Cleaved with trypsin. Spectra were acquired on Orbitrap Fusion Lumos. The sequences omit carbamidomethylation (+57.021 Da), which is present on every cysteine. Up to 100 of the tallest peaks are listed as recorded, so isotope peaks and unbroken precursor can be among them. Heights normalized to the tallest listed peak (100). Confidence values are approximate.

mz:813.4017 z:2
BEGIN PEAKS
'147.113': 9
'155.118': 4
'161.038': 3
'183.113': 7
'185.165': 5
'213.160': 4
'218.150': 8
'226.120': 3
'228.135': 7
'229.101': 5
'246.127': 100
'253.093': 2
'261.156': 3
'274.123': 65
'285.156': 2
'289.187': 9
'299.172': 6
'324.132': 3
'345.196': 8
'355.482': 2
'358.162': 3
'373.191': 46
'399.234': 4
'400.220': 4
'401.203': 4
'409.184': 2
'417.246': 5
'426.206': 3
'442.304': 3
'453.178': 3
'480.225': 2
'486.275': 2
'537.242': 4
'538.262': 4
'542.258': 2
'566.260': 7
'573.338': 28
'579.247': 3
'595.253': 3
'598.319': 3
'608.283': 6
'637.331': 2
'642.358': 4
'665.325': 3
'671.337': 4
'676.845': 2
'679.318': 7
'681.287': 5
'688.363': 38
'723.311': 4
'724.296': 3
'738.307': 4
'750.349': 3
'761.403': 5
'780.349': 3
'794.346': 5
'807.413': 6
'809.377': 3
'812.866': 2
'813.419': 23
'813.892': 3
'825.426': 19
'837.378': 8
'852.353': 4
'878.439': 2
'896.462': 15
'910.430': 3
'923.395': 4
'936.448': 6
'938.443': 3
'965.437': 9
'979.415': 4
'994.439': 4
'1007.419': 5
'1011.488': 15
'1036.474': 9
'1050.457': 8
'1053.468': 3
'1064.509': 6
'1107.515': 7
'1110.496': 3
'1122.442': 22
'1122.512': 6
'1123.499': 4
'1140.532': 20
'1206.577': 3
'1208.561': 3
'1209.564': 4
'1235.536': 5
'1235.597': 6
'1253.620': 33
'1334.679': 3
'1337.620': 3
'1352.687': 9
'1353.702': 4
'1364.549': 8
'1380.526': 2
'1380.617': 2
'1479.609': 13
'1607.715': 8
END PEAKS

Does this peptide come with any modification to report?
Affirmative: deamidation on N9.

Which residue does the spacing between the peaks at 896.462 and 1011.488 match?
The peaks are 115.026 apart, matching aspartate (D) with residue mass 115.027.

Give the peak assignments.
147.113 = y1 | 185.165 = internal-LV-CO | 213.160 = internal-LV | 218.150 = y2 | 228.135 = internal-VQ | 246.127 = a2 | 253.093 = internal-HN(+0.98) | 274.123 = b2 | 285.156 = internal-GVQ | 289.187 = y3 | 299.172 = internal-VQA | 324.132 = internal-DAH | 345.196 = a3 | 358.162 = internal-LED | 373.191 = b3 | 399.234 = y4-H2O | 400.220 = y4-NH3 | 409.184 = internal-HN(+0.98)GV | 417.246 = y4 | 486.275 = b4 | 573.338 = y6 | 671.337 = y7-NH3 | 676.845 = y13++ | 688.363 = y7 | 825.426 = y8 | 896.462 = y9 | 938.443 = b8 | 1011.488 = y10 | 1053.468 = b9 | 1110.496 = b10 | 1122.512 = y11-H2O | 1123.499 = y11-NH3 | 1140.532 = y11 | 1209.564 = b11 | 1235.597 = y12-H2O | 1253.620 = y12 | 1334.679 = y13-H2O | 1337.620 = b12 | 1352.687 = y13

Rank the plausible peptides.
CLVLEDAHN(+0.98)GVQAAK (secure, 99%)

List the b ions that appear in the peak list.
b2, b3, b4, b8, b9, b10, b11 and b12.

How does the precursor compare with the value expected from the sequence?
Error +0.6 ppm vs. calculated m/z 813.4012.